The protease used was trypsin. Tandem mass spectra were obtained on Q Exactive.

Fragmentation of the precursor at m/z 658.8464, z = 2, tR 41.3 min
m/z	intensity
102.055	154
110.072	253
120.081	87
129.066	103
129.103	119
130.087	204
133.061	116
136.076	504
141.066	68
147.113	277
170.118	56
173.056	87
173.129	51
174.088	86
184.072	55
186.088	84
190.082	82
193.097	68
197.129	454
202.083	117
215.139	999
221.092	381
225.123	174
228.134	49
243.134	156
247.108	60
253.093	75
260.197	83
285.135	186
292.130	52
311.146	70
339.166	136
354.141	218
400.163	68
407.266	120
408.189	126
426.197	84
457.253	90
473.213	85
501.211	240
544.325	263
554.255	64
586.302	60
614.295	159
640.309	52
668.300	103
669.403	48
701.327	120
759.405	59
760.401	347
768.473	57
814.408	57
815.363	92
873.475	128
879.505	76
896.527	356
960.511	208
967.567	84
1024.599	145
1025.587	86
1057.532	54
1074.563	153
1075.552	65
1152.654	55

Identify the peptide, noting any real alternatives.
ELNSLTDHFIK [99%]

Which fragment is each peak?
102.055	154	a1
110.072	253	imm H
120.081	87	imm F
129.066	103	?
129.103	119	y1-H2O
130.087	204	y1-NH3
133.061	116	?
136.076	504	?
141.066	68	?
147.113	277	y1
170.118	56	?
173.056	87	?
173.129	51	?
174.088	86	internal NS-CO
184.072	55	internal NS-H2O
186.088	84	?
190.082	82	?
193.097	68	?
197.129	454	?
202.083	117	internal NS
215.139	999	a2
221.092	381	?
225.123	174	b2-H2O
228.134	49	internal LN
243.134	156	b2
247.108	60	?
253.093	75	internal DH
260.197	83	y2
285.135	186	internal HF
292.130	52	?
311.146	70	?
339.166	136	b3-H2O
354.141	218	internal TDH
400.163	68	internal DHF
407.266	120	y3
408.189	126	?
426.197	84	b4-H2O
457.253	90	?
473.213	85	?
501.211	240	internal TDHF
544.325	263	y4
554.255	64	?
586.302	60	?
614.295	159	?
640.309	52	?
668.300	103	?
669.403	48	?
701.327	120	?
759.405	59	?
760.401	347	y6
768.473	57	?
814.408	57	?
815.363	92	?
873.475	128	y7
879.505	76	?
896.527	356	?
960.511	208	y8
967.567	84	?
1024.599	145	?
1025.587	86	?
1057.532	54	y9-NH3
1074.563	153	y9
1075.552	65	?
1152.654	55	?

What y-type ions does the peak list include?
y1, y2, y3, y4, y6, y7, y8 and y9.

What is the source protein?
Pyruvate ferredoxin/flavodoxin oxidoreductase (TPE_0803, S6A867, Treponema pedis), residues 953 to 963.